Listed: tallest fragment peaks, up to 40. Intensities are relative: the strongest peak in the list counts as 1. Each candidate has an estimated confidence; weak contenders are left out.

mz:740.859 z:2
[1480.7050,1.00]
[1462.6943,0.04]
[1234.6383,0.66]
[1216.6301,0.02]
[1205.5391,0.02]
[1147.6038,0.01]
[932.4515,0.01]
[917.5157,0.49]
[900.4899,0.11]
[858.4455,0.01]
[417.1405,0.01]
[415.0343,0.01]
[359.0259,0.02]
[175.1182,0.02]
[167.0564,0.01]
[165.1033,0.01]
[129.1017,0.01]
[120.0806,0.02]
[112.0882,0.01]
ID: MDSTEPPYSQK[Trimethyl]R (confidence 35%); else something unlisted (confidence 65%)
Measured neutral mass: 1479.703 Da
Fragment ions: 112.0882 is Imm-R-NH3, 175.1182 is y1, 417.1405 is b4-H2O, 900.4899 is y7-NH3, 917.5157 is y7, 1147.6038 is y9, 1216.6301 is y10-H2O, 1234.6383 is y10, 1480.7050 is parent

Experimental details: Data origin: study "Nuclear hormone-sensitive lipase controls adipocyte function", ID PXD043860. organism=Homo sapiens. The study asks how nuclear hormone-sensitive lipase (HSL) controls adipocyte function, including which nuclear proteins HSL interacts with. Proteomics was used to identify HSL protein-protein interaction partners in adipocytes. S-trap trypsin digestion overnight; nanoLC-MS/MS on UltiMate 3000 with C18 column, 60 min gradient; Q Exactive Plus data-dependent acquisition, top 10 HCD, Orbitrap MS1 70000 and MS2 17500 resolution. The protease used was trypsin. Processing: isotope clusters collapsed and converted to charge 1; other peaks left as measured.